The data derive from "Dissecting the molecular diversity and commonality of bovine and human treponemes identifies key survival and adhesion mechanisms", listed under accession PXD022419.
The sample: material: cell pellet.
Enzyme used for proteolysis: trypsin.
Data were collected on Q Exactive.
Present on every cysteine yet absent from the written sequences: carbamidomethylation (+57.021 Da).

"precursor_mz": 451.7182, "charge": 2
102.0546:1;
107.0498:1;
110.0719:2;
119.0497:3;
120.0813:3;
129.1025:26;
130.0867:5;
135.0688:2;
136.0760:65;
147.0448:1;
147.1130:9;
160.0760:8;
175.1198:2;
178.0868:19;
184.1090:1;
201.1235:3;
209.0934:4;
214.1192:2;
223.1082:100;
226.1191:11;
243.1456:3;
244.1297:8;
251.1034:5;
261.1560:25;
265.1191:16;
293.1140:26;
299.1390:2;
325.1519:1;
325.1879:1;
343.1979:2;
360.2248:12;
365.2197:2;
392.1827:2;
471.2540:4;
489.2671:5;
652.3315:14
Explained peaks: 147.1130 [y_1], 261.1560 [y_2], 360.2248 [y_3], 489.2671 [y_4], 652.3315 [y_5], 251.1034 [b_2], 129.1025 [y_1-H2O], 130.0867 [y_1-NH3], 243.1456 [y_2-H2O], 244.1297 [y_2-NH3], 343.1979 [y_3-NH3], 471.2540 [y_4-H2O], 223.1082 [a_2], 214.1192 [internal-VN], 265.1191 [internal-YE-CO], 293.1140 [internal-YE], 392.1827 [internal-YEV], 102.0546 [imm E], 136.0760 [imm Y]
Candidates, best first:
#1 SYYEVNK, secure
Molecular formula: C41H59N9O14; Share of listed intensity explained: 83%; Source protein: PpiC domain-containing protein (HMPREF9195_00652, A0AA87NS34); Location: 176-182